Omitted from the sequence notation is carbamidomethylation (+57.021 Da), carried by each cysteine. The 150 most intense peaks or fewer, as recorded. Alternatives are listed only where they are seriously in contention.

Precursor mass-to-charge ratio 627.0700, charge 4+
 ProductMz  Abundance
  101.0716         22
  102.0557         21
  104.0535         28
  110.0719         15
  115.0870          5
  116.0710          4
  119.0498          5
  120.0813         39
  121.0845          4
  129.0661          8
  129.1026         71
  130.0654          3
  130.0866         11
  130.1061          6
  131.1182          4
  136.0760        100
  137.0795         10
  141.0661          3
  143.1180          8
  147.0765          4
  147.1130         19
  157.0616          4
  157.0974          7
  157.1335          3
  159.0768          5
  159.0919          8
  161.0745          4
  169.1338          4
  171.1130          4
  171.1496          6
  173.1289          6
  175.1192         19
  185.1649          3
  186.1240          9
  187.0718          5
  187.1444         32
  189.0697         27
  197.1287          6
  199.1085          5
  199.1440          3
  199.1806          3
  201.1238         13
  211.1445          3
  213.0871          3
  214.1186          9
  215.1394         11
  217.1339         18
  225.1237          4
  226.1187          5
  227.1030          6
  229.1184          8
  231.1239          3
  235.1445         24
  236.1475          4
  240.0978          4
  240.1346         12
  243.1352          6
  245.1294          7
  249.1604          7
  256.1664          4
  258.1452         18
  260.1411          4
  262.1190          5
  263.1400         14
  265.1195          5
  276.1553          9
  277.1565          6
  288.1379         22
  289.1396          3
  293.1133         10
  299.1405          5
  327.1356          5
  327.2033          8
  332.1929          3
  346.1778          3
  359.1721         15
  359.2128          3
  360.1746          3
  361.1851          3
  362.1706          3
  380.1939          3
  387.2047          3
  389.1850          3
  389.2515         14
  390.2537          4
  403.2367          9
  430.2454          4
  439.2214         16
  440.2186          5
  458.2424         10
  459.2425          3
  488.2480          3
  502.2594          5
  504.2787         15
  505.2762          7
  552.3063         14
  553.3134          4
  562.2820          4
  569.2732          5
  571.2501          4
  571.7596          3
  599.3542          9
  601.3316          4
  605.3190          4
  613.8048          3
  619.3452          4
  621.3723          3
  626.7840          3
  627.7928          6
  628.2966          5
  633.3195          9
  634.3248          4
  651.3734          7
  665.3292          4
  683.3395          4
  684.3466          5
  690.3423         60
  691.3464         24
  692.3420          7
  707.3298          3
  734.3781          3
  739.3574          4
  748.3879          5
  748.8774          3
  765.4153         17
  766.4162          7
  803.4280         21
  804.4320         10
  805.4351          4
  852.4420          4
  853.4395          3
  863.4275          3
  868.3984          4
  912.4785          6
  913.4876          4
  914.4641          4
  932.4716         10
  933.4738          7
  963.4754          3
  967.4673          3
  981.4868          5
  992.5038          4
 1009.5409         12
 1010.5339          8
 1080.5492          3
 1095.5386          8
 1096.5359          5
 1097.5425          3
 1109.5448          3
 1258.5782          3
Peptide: MGVVECAKHELLQ(deam)PFNVLYEK
Probability: 85%
Could also be: MGVVECAKHELLQPFNVLYEK picked at isotope +1 15%
The 1 Da shift has two readings: isotope or deamidation.
Theoretical neutral mass: 2504.2444 Da; Precursor error: +2.6 ppm; Intensity explained: 42%; From protein: Proliferation-associated protein 2G4 (PA2G4, Q9UQ80); Residues: 291-311; Precursor neutral mass: 2504.251 Da; Residues the ladder does not order: M1-G2, E5-L12
Ions assigned, assuming the first:
imm(E)	102.06
imm(M)	104.05
imm(H)	110.07
imm(F)	120.08
imm(F) M+1	121.08
y1-18	129.10
y1-17	130.09
y1-18 M+1	130.11
imm(Y)	136.08
imm(Y) M+1	137.08
y1	147.11
a2	161.07
b2	189.07
internal GVV	256.17
y2-18	258.15
a3	260.14
y2	276.16
b3	288.14
b3 M+1	289.14
internal NVL	327.20
internal PFN	359.17
a4	359.21
internal PFN M+1	360.17
internal FNV	361.19
internal HEL	380.19
b4	387.20
y3	439.22
internal PFNV	458.24
internal PFNV M+1	459.24
y4	552.31
y4 M+1	553.31
y5	651.37
b12(2+)	684.35
y6-17	748.39
b13(2+)	748.88
y6	765.42
y6 M+1	766.42
y7	912.48
y7 M+1	913.49
y8-17	992.50
y8	1009.54

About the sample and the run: The sample comes from Homo sapiens. Proteins were digested with trypsin. Fragmentation was done with HCD.